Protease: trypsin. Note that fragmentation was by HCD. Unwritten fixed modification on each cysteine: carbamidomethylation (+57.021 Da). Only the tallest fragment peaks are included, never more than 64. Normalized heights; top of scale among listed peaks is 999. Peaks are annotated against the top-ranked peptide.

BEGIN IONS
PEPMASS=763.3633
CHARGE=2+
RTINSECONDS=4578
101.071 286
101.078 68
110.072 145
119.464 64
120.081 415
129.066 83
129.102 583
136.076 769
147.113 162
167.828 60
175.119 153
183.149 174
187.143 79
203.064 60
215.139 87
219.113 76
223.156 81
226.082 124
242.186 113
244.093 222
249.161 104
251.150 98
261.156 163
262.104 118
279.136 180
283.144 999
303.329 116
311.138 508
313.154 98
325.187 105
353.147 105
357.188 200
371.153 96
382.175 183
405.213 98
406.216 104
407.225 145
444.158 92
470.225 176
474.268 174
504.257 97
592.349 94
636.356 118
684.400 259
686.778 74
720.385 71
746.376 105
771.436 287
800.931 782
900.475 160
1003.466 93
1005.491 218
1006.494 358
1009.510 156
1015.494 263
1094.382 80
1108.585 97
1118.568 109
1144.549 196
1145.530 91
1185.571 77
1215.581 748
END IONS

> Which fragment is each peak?
y1 +K	147.113
y2 +N	261.156
y4 +NV	474.268
y6 +PI	684.400
y7 +S	771.436
y8 +E	900.475
y9 +D	1015.494
y10 +E	1144.549
y11 +A	1215.581
b2 +YF	311.138
b3 +A	382.175
y1-H2O	129.102
a2	283.144
int. FA	219.113
int. PIN	325.187
immonium F	120.081
immonium Y	136.076

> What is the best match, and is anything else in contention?
YFAEDESPINVNK, probability 99%

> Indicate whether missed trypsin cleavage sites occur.
Zero.

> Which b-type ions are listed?
b2 and b3.

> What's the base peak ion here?
The peak at m/z 283.144 comes from a2, that is, the first 2 residues (YF), charge 1+, minus CO.